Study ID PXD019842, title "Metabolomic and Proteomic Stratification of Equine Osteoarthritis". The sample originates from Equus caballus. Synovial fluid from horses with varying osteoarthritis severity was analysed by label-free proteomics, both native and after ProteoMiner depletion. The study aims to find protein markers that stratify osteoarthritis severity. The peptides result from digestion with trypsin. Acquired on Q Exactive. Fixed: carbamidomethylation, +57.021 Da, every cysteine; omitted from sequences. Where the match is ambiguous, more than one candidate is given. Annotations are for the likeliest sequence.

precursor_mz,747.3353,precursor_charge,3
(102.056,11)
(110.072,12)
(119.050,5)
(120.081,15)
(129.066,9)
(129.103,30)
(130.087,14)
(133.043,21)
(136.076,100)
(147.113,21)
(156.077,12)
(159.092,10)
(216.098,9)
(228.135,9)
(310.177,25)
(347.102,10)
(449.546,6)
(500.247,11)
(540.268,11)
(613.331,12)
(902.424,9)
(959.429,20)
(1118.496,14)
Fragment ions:
m/z 147.113: y1 +K
m/z 310.177: y2 +Y
m/z 540.268: y4 +TE
m/z 902.424: y7 +NTF
m/z 1118.496: y9 +SE
m/z 500.247: b5
m/z 613.331: b6 +L
m/z 959.429: b9 +CAD
m/z 129.103: y1-H2O
m/z 130.087: y1-NH3
m/z 216.098: int. NT
m/z 347.102: int. CAD
m/z 102.056: imm. E
m/z 120.081: imm. F
m/z 133.043: imm. C(cam)
m/z 136.076: imm. Y
Shortlist:
  GKGQELCADYSENTFTEYK (fairly high)
Chemical formula: C96H142N24O36S
Calculated monoisotopic mass: 2238.9739 Da
Intensity explained: 84%
Bonds covered: 8 of 18
Source protein: Vitamin D-binding protein (GC, F6T0P6)
Residues: 415-433
Organism: Equus caballus
Measured neutral mass: 2238.984 Da
Peptide ends: one end was not made by the enzyme
Residues the ladder does not order: G1-E5, C7-D9, S11-E12, N13-F15, T16-E17